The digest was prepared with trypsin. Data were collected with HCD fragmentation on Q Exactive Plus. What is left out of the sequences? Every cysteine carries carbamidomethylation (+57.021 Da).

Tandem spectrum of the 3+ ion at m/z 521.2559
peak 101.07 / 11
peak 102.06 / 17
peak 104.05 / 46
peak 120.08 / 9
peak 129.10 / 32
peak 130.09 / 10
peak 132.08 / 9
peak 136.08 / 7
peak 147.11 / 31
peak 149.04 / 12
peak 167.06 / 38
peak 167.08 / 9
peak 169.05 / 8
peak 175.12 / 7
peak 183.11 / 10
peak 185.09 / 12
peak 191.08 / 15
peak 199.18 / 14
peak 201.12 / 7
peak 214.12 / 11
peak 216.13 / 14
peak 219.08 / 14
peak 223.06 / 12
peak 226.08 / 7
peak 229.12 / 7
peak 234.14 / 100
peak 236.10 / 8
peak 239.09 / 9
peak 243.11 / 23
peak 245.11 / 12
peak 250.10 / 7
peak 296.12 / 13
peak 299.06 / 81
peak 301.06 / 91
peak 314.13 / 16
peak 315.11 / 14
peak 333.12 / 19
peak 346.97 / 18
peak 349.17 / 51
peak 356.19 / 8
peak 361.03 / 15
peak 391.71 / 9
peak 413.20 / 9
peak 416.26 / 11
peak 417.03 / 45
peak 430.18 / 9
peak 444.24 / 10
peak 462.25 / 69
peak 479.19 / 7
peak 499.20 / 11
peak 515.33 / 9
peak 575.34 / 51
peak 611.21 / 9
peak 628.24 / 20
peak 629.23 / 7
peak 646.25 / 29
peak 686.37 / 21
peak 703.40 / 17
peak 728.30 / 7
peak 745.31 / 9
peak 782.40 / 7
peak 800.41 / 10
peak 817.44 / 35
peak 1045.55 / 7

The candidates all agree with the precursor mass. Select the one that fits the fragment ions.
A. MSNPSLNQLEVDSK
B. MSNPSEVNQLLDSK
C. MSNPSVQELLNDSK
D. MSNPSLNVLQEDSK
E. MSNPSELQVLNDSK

The peptide is MSNPSEVNQLLDSK (B). Matching b and y ions: 7 for A, 13 for B, 7 for C, 7 for D and 8 for E.

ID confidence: high
Labelled peaks: [(147.11, "y1 +K"), (234.14, "y2 +S"), (349.17, "y3 +D"), (462.25, "y4 +L"), (575.34, "y5 +L"), (703.40, "y6 +Q"), (817.44, "y7 +N"), (1045.55, "y9 +EV"), (219.08, "b2 +MS"), (333.12, "b3 +N"), (430.18, "b4 +P"), (646.25, "b6 +SE"), (745.31, "b7 +V"), (129.10, "y1-H2O"), (130.09, "y1-NH3"), (216.13, "y2-H2O"), (444.24, "y4-H2O"), (686.37, "y6-NH3"), (800.41, "y7-NH3"), (315.11, "b3-H2O"), (499.20, "b5-H2O"), (628.24, "b6-H2O"), (191.08, "a2"), (167.08, "PS-H2O internal"), (185.09, "PS internal"), (201.12, "EV-CO internal"), (214.12, "VN internal"), (229.12, "EV internal"), (243.11, "NQ internal"), (296.12, "PSE-H2O internal"), (314.13, "PSE internal"), (356.19, "NQL internal"), (413.20, "PSEV internal"), (101.07, "immonium Q"), (102.06, "immonium E"), (104.05, "immonium M")]